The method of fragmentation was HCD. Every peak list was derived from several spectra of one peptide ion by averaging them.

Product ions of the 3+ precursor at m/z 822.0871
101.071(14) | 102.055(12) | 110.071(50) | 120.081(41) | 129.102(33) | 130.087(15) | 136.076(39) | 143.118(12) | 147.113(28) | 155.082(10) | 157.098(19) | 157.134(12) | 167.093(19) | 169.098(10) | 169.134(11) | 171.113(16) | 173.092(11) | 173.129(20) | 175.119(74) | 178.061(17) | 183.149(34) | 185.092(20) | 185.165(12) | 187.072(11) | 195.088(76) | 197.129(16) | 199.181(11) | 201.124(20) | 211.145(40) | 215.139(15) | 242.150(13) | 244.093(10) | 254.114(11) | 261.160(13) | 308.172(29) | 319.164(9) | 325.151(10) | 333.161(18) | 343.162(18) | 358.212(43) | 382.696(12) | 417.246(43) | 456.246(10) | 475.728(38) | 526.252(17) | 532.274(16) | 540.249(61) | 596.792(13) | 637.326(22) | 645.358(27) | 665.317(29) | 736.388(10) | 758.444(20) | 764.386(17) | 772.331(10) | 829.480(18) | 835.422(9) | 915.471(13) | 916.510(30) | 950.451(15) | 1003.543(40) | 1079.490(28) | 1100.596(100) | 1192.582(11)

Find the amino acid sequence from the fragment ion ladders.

A precursor at m/z 822.0871 with charge 3+ means a neutral mass of 2463.239 Da.

From the C-terminus, the y series, with water plus one proton (19.018) as its origin:
y1 175.119: +156.101 = R
y3 417.246: +242.127 = possibly E + L/I, or K + N (order not shown)
y4 532.274: +115.028 = D
y5 645.358: +113.084 = L/I
y6 758.444: +113.086 = L/I
y7 829.480: +71.036 = A
y8 916.510: +87.030 = S
y9 1003.543: +87.033 = S
y10 1100.596: +97.053 = P
MH+ - last y ion: 1363.65 = an unassigned stretch

b ladder (N-terminus first), start = proton (1.007):
b2 195.088: +194.081 = possibly G + H (order not shown)
b3 308.172: +113.084 = L/I
b? 665.317: +357.145 = an unassigned stretch
b? 764.386: +99.069 = V
b? 835.422: +71.036 = A
b? 950.451: +115.029 = D
b? 1079.490: +129.039 = E
b? 1192.582: +113.092 = L/I

b 1192.582 plus y 1100.596 differs from the neutral mass plus two protons by 172.08 = possibly A + T (order not shown)

These singly charged ions give only part of the sequence: {194.081}L{357.145}VADEL{172.08}PSSALLD{242.127}R. Mass does not tell L from I, so L stands for either.

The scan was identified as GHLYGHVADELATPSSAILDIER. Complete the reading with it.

GH weighs 194.080, for the gap of 194.081.
YGH weighs 357.144, for the gap of 357.145.
AT weighs 172.085, for the gap of 172.08.
IE weighs 242.127, for the gap of 242.127.
Total: 2463.239 Da calculated, 2463.239 Da from the precursor.

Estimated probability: 99%
Assignments:
175.119	y1
417.246	y3
532.274	y4
645.358	y5
758.444	y6
829.480	y7
916.510	y8
1003.543	y9
1100.596	y10
195.088	b2
308.172	b3
665.317	b6
333.161	b6^2+
764.386	b7
382.696	b7^2+
835.422	b8
950.451	b9
475.728	b9^2+
1079.490	b10
540.249	b10^2+
1192.582	b11
596.792	b11^2+
167.093	a2
637.326	a6
736.388	a7
143.118	internal-VA-28
155.082	internal-AT-18
157.098	internal-PS-28
171.113	internal-VA
173.092	internal-AT
185.092	internal-PS
187.072	internal-AD
343.162	internal-PSSA
456.246	internal-PSSAI
102.055	imm E
110.071	imm H
136.076	imm Y